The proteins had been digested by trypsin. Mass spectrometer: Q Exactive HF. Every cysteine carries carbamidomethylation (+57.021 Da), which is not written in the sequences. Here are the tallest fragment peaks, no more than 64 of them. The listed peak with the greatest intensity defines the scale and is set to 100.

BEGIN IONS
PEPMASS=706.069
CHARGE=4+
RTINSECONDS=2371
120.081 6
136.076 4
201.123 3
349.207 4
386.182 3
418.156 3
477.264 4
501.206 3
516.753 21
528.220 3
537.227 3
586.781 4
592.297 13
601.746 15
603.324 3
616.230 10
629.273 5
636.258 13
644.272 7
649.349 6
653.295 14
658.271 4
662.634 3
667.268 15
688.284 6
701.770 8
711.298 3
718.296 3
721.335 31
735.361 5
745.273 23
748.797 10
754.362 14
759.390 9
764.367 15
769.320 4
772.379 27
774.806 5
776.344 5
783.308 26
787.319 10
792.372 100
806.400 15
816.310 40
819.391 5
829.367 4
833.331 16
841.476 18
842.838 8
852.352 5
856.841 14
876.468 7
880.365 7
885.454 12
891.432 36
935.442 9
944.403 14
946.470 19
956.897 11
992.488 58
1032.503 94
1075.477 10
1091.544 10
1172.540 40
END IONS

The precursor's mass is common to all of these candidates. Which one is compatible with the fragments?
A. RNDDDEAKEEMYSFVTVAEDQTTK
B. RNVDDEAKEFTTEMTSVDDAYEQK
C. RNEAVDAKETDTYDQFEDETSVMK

(A)
Matched fragment ions of the b and y series: 18 for A, 1 for B and 0 for C.

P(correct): 99%
Fragment annotation: 120.081 (imm F), 136.076 (imm Y), 201.123 (int. VT), 349.207 (y3+), 386.182 (b3+), 477.264 (y4+), 501.206 (b4+), 528.220 (b9-H2O++), 537.227 (b9++), 592.297 (y5+), 601.746 (b10++), 616.230 (b5+), 644.272 (b16+++), 667.268 (b11++), 721.335 (y6+), 745.273 (b6+), 748.797 (b12++), 783.308 (b13-H2O++), 792.372 (y7+), 816.310 (b7+), 856.841 (b14-H2O++), 891.432 (y8+), 944.403 (b8+), 956.897 (b16-H2O++), 992.488 (y9+)